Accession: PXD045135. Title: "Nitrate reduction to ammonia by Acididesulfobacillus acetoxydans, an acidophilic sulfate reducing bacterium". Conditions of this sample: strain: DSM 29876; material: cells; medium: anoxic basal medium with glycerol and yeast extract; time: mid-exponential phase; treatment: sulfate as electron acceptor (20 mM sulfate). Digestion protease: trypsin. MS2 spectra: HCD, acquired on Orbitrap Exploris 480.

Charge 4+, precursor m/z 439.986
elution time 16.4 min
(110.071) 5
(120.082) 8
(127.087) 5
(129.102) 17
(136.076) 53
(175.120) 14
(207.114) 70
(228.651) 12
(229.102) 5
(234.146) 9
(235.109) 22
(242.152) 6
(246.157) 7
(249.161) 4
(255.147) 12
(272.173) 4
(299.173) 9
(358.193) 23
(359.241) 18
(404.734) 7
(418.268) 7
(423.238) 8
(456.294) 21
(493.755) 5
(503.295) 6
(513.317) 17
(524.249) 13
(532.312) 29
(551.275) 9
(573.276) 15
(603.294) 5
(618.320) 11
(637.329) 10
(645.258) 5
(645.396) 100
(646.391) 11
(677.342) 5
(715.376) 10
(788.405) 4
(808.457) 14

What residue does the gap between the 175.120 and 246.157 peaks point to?
The gap is 71.037, which matches alanine (A), residue mass 71.037.

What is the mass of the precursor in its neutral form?
Result 1755.915 Da; calc: (m/z − 1.00728) × 4.

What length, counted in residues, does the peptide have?
The peptide has 16 residues.

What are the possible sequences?
1. APRYDGKPMEVGPLAR | 0.99

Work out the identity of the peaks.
[(136.076, "imm(Y)"), (175.120, "y1"), (228.651, "y4^2+"), (246.157, "y2"), (359.241, "y3"), (456.294, "y4"), (513.317, "y5"), (573.276, "b10^2+"), (603.294, "b5"), (788.405, "b7")]
Probable co-eluting peptide: AYLNALSK, 2+, precursor 440.25. Ions: y2 234.146, b2 235.109, y4 418.268, y5 532.312, y6 645.396, y7 808.457